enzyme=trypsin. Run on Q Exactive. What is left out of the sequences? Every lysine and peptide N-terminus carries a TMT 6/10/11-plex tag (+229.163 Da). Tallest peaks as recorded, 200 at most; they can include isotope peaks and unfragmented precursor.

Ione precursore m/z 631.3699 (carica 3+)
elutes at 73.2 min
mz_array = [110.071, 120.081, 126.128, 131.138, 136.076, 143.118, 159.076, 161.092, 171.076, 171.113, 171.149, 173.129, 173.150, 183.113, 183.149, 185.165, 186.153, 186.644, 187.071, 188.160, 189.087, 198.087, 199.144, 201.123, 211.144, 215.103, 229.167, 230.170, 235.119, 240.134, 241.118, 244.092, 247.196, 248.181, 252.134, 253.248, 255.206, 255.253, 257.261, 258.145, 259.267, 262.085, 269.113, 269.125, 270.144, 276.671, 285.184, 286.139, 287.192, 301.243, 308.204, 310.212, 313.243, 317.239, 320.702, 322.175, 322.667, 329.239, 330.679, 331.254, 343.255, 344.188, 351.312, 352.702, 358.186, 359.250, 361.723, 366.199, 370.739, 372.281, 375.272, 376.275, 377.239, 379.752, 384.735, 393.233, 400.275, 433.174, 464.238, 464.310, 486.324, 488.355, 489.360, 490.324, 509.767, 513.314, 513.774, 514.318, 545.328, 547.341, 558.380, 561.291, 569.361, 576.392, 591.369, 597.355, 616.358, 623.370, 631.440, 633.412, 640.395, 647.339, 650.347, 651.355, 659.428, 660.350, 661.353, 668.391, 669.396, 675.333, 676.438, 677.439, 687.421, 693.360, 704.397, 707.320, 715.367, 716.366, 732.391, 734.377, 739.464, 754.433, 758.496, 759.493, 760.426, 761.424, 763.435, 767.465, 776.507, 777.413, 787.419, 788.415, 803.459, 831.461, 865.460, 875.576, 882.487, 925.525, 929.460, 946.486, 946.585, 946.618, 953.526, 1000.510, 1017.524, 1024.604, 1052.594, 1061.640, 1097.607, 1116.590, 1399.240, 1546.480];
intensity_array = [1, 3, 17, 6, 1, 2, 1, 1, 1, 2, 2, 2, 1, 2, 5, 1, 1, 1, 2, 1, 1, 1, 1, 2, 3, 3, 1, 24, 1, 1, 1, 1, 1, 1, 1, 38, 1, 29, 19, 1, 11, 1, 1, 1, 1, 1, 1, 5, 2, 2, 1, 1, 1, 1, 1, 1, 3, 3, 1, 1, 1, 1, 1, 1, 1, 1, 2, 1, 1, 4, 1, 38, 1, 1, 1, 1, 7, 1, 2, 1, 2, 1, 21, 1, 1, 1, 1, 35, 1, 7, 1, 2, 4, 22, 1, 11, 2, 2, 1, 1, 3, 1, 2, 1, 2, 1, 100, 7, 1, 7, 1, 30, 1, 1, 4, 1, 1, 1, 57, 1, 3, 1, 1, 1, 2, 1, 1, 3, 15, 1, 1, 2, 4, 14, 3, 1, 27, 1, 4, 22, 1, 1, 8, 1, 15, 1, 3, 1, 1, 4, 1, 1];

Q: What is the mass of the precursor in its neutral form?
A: Using (m/z − 1.00728) × 3, the mass is 1891.088 Da.

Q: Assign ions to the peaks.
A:
- 376.275: y1+ +K
- 489.360: y2+ +L
- 576.392: y3+ +S
- 677.439: y4+ +T
- 776.507: y5+ +V
- 875.576: y6+ +V
- 946.618: y7+ +A
- 1061.640: y8+ +D
- 803.459: y13++
- 287.192: b1+ +G
- 400.275: b2+ +I
- 514.318: b3+ +N
- 661.353: b4+ +M(ox)
- 732.391: b5+ +A
- 831.461: b6+ +V
- 946.486: b7+ +D
- 1017.524: b8+ +A
- 1116.590: b9+ +V
- 359.250: y1-NH3+
- 558.380: y3-H2O+
- 659.428: y4-H2O+
- 758.496: y5-H2O+
- 379.752: y5-H2O++
- 597.355: b4-CH4SO+
- 668.391: b5-CH4SO+
- 715.367: b5-NH3+
- 767.465: b6-CH4SO+
- 882.487: b7-CH4SO+
- 929.460: b7-NH3+
- 953.526: b8-CH4SO+
- 1052.594: b9-CH4SO+
- 372.281: a2+
- 486.324: a3+
- 704.397: a5+
- 143.118: int(AV-CO)
- 159.076: int(DA-CO)
- 161.092: int(TS-CO)
- 171.076: int(TS-H2O)
- 171.113: int(AV)
- 171.149: int(VV-CO)
- 173.129: int(VT-CO)
- 183.113: int(VT-H2O)
- 187.071: int(DA)
- 189.087: int(TS)
- 199.144: int(VV)
- 201.123: int(VT)
- 215.103: int(VD)
- 262.085: int(NM(ox))
- 286.139: int(AVD)
- 433.174: int(M(ox)AVD)
- 230.170: whole tag
- 126.128: reporter
- 131.138: reporter
- 669.396: b5-CH4SO+ M+1
- 716.366: b5-NH3+ M+1
- 759.493: y5-H2O+ M+1

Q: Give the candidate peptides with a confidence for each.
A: GINM(ox)AVDAVVTSLK
Est. probability: 99%

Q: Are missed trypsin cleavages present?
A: Missed cleavages: none.

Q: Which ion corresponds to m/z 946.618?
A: m/z 946.618 is assigned as y7+, that is, the last 7 residues (AVVTSLK), charge 1+.